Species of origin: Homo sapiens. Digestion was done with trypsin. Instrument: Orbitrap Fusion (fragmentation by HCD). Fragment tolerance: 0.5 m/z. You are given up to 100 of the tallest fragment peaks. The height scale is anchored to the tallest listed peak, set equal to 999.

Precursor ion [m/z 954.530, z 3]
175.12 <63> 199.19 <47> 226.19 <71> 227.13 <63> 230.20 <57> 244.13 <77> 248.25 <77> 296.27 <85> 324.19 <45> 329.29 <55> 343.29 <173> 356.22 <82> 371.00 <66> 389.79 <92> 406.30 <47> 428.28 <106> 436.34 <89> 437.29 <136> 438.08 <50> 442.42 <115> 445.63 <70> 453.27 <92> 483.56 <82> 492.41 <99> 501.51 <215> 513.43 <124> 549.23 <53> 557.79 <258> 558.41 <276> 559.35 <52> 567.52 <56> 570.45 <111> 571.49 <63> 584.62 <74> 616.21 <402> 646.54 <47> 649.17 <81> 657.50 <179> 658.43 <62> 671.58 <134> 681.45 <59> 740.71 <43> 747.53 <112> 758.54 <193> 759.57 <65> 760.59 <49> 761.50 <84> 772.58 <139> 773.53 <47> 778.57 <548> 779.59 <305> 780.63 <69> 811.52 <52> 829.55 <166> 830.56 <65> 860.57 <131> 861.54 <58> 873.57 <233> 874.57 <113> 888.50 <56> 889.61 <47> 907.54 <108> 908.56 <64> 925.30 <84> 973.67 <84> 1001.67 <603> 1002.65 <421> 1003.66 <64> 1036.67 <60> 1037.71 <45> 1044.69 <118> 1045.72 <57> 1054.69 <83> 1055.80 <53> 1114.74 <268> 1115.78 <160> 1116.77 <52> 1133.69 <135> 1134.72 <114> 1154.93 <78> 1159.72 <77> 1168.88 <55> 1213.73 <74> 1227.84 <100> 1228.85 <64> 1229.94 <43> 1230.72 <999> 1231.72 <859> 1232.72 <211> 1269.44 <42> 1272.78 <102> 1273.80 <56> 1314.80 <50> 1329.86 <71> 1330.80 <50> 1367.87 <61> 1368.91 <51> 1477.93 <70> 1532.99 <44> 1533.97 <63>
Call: [TMT6plex]-LVAGSTDQLLSAFVPPEEPPLQPAR, 99%
Modified residues: a TMT 6/10/11-plex tag on the N-terminus
Chemical formula: C127[13C]4H210N31[15N]O39
Share of listed intensity explained: 62%
Cleavages seen: 18 of 24
Taxon: Homo sapiens
Observed mass: 2860.568 Da
Order not fixed by the main ion series: L1-V2, A12-F13, P20-A24
Fragment ions: 175.12 is y(1), 343.29 is y(3) or b(1), 389.79 is y(7)²⁺, 437.29 is b(7)²⁺, 442.42 is b(2), 453.27 is y(4)-H2O, 501.51 is b(8)²⁺, 513.43 is b(3), 570.45 is b(4), 616.21 is y(11)²⁺, 657.50 is b(5), 658.43 is b(5) isotope, 681.45 is y(6), 758.54 is b(6), 759.57 is b(6) isotope, 761.50 is y(7)-NH3, 778.57 is y(7), 779.59 is y(7) isotope, 873.57 is b(7), 907.54 is y(8), 908.56 is y(8) isotope, 973.67 is a(8), 1001.67 is b(8), 1002.65 is b(8) isotope, 1036.67 is y(9), 1037.71 is y(9) isotope, 1114.74 is b(9), 1115.78 is b(9) isotope, 1133.69 is y(10), 1134.72 is y(10) isotope, 1213.73 is y(11)-NH3, 1227.84 is b(10), 1228.85 is b(10) isotope, 1230.72 is y(11), 1231.72 is y(11) isotope, 1314.80 is b(11), 1329.86 is y(12), 1330.80 is y(12) isotope, 1367.87 is b(12)-H2O, 1368.91 is b(12)-H2O isotope, 1532.99 is b(13)